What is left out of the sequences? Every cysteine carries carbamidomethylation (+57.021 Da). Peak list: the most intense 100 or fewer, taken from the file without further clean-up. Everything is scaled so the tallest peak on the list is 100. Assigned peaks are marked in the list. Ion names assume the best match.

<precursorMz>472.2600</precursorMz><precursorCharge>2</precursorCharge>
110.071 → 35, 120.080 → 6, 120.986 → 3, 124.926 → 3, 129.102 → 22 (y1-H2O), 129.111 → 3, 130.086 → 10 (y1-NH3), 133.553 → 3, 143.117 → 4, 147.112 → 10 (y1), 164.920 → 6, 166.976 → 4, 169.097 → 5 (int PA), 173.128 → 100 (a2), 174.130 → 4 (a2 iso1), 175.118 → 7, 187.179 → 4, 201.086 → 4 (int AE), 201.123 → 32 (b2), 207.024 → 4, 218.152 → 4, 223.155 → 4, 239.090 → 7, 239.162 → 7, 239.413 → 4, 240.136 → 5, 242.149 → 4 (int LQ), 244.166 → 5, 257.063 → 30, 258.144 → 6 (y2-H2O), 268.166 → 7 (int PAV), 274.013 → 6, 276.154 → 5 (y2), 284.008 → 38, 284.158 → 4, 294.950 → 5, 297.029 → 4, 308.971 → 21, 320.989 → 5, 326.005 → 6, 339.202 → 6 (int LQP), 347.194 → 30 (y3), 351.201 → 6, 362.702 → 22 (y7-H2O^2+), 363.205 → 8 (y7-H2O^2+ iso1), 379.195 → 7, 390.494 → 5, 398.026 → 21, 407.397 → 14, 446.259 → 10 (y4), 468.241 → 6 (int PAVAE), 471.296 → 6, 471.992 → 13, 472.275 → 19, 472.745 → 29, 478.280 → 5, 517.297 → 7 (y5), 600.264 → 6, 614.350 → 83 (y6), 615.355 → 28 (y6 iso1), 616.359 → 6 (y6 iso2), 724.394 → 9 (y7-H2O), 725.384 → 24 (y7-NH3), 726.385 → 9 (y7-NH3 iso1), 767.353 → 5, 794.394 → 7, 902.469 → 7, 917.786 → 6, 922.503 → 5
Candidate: SLQPAVAEK at M+1
Conf.: 0.70
Other contenders: SLQ[Deamidated]PAVAEK [0.15]
From protein: Nuclear pore complex protein Nup214 (NUP214, P35658) | Protein positions: 683-691 | Taxon: Homo sapiens | Measured neutral mass: 942.505 Da (M+1 peak)

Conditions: Sample from Homo sapiens. Protease: trypsin. Fragmented using HCD.